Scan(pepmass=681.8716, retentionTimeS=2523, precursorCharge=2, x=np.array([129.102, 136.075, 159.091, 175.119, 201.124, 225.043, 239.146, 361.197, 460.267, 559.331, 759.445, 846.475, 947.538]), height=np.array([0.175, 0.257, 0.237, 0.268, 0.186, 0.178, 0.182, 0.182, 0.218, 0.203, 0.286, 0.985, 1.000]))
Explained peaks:
- 175.119: y_1 +R
- 361.197: y_2 +W
- 460.267: y_3 +V
- 559.331: y_4 +V
- 759.445: y_6 +SI
- 846.475: y_7 +S
- 947.538: y_8 +T
- 201.124: b_2 +IS
- 159.091: imm. W
Top candidate: ISNTTSSIVVWR (confidence 99%)
Mods: none; Chemical formula: C60H99N17O19; Error: -1.2 ppm; Intensity explained: 82%; Protein: Serine/threonine-protein kinase PKH3 (PKH3, Q03306); Location: 359-370; Measured neutral mass: 1361.729 Da; Order not shown by the fragments: I1-S2, N3-T4, S7-I8

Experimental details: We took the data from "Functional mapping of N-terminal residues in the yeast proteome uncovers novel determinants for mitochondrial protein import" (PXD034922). Taxon: Saccharomyces cerevisiae. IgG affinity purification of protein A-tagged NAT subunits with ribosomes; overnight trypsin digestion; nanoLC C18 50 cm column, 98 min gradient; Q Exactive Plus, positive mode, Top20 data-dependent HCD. Proteolysis: trypsin. Ions fragmented via HCD.